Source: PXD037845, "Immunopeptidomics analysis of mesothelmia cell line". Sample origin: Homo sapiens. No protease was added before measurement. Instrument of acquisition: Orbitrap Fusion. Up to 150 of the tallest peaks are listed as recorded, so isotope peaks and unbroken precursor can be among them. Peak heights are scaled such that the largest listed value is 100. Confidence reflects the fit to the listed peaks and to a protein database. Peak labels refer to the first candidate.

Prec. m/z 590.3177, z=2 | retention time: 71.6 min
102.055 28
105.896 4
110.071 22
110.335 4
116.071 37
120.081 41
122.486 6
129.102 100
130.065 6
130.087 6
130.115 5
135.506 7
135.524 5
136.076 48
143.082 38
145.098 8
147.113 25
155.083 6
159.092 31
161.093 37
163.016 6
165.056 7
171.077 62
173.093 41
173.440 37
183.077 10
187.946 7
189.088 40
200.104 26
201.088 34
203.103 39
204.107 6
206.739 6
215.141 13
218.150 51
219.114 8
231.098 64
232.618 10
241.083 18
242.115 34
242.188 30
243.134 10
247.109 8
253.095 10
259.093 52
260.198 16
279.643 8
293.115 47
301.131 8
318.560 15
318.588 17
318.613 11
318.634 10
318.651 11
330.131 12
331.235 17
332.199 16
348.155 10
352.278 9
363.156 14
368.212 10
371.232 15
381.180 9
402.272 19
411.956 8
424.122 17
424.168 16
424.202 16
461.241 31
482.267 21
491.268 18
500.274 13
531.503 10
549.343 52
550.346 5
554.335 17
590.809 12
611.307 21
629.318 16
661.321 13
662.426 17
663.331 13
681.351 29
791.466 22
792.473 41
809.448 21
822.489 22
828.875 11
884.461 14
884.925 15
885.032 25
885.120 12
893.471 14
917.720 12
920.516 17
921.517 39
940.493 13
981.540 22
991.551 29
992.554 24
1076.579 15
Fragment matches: 147.11 [y(1)], 218.15 [y(2)], 331.24 [y(3)], 402.27 [y(4)], 549.34 [y(5)], 662.43 [y(6)], 791.47 [y(7)], 920.52 [y(8)], 991.55 [y(9)], 189.09 [b(2)], 129.10 [y(1)-H2O], 130.09 [y(1)-NH3], 171.08 [b(2)-H2O], 242.12 [b(3)-H2O], 161.09 [a(2)], 330.13 [AEE internal], 332.20 [IFA internal], 461.24 [EIFA internal], 102.06 [immonium E], 120.08 [immonium F], 550.35 [y(5) isotope], 992.55 [y(9) isotope]
Candidates, best first:
* STAEEIFAIAK: very high
Mods: none | Chemical formula: C53H86N12O18 | Error: +2.2 ppm | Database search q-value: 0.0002 | Protein: DNA polymerase kappa (POLK, Q9UBT6) | Protein positions: 479-489 | Taxon: Homo sapiens | Precursor neutral mass: 1178.621 Da | Order not shown by the fragments: S1-T2